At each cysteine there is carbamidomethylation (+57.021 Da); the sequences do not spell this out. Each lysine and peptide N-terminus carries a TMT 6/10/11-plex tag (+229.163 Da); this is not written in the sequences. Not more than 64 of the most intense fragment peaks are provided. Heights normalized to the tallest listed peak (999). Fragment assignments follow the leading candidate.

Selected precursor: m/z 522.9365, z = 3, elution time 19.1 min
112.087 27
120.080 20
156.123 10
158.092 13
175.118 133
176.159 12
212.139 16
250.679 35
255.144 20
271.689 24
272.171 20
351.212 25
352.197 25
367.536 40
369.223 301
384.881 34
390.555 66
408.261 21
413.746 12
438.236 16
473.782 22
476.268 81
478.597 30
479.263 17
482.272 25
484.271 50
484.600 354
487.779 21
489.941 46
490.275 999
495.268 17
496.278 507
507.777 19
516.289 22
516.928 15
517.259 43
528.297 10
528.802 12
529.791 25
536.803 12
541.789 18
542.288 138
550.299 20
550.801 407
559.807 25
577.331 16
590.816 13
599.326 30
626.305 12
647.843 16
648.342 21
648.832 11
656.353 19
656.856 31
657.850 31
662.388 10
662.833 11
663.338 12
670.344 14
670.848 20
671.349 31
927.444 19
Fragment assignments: 175.118 y1+, 272.171 y2+, 369.223 y3+, 271.689 b2++, 487.779 b6++, 516.289 b7++, 158.092 y1-NH3+, 255.144 y2-NH3+, 351.212 y3-H2O+, 352.197 y3-NH3+, 495.268 y5-H3PO4+, 626.305 y6-H3PO4+, 927.444 y9-H3PO4+, 413.746 b5-NH3++, 479.263 b6-NH3++, 507.777 b7-NH3++, 550.801 b8-H3PO4++, 599.326 b9-H3PO4++, 490.275 p-H3PO4+++, 516.928 p-H2O+++, 517.259 p-NH3+++, 112.087 Imm-R-NH3, 120.080 Imm-F
Best candidate: RRPGFMGS(ph)PPR (almost certain)
Mods: phosphorylation on S8
Chemical formula: C62[13C]4H109N21[15N]O18PS
Theoretical neutral mass: 1565.7853 Da
Precursor mass error: +1.5 ppm
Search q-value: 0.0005
Order not shown by the fragments: R1-R2, P3-M6

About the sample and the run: The sample was prepared from Danio rerio. Experimental condition: material: liver; extract: IMAC phosphopeptide enrichment; tmt mix: wild type and elovl6 knockout livers. Digestion protease: trypsin. The instrument in this experiment was Q Exactive Plus; ions were fragmented by HCD.